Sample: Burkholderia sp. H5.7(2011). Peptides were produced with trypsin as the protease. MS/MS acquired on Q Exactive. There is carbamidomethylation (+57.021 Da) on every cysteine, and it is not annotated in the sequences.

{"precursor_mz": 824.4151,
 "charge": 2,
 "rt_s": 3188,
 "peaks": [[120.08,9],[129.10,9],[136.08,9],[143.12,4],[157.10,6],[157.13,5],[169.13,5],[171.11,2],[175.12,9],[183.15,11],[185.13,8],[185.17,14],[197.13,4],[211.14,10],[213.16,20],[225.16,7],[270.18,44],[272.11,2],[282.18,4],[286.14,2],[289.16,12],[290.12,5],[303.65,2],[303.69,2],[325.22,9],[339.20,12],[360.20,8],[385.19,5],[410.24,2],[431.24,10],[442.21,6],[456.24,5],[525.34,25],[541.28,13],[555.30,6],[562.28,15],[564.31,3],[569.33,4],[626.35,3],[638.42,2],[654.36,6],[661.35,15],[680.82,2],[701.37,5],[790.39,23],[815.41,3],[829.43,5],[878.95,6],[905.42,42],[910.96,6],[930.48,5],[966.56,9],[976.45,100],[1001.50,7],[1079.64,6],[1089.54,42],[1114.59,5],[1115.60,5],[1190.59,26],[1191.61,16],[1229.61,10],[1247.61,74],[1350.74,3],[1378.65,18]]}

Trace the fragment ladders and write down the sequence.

The precursor m/z of 824.4151 at charge 2+ translates to a neutral mass of 1646.816 Da.

Stepping through the y ions from the C-terminus, beginning from water plus a proton (19.018):
y1 175.12: +156.10 = R
y? 289.16: +114.04 = possibly N, or G + G
y? 360.20: +71.04 = A
y? 431.24: +71.04 = A
y? 562.28: +131.04 = M
y? 661.35: +99.07 = V
y? 790.39: +129.04 = E
y? 905.42: +115.03 = D
y? 976.45: +71.03 = A
y? 1089.54: +113.09 = L/I
y? 1190.59: +101.05 = T
y? 1247.61: +57.02 = G
y? 1378.65: +131.04 = M
From the final y ion to the full peptide (MH+): 269.17 = a gap that may be L/I + R (this step gives no order)

b ladder, starting at 1.007 for a proton, read from the N-terminus:
b? 157.10: +156.09 = a gap that may be R, or G + V (this step gives no order)
b? 270.18: +113.08 = L/I

Sequence with mass gaps: {156.09}LMGTLADEVMAA{114.04}R. Read L as L or I.

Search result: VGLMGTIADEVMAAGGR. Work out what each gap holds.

Gap 156.09 -> VG (156.090)
Gap 114.04 -> GG (114.043)
Whole peptide: calculated 1646.812 Da, measured 1646.816.

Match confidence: firm
Ion assignments: 129.10 = a_2, 143.12 = internal GL-CO, 157.10 = b_2, 171.11 = internal GL, 175.12 = y_1, 270.18 = b_3, 272.11 = internal MGT-H2O, 289.16 = y_3, 290.12 = internal MGT, 360.20 = y_4, 431.24 = y_5, 541.28 = b_6-H2O, 562.28 = y_6, 654.36 = b_7-H2O, 661.35 = y_7, 680.82 = y_14-H2O²⁺, 790.39 = y_8, 815.41 = precursor-H2O²⁺, 905.42 = y_9, 976.45 = y_10, 1089.54 = y_11, 1190.59 = y_12, 1229.61 = y_13-H2O, 1247.61 = y_13, 1378.65 = y_14
Likely interfering peptide: ALIGDVIAQELPPALK, charge 2, m/z 824.49; its peaks: 185.13 = b_2, 525.34 = y_5, 569.33 = b_6, 638.42 = y_6, 966.56 = y_9, 1079.64 = y_10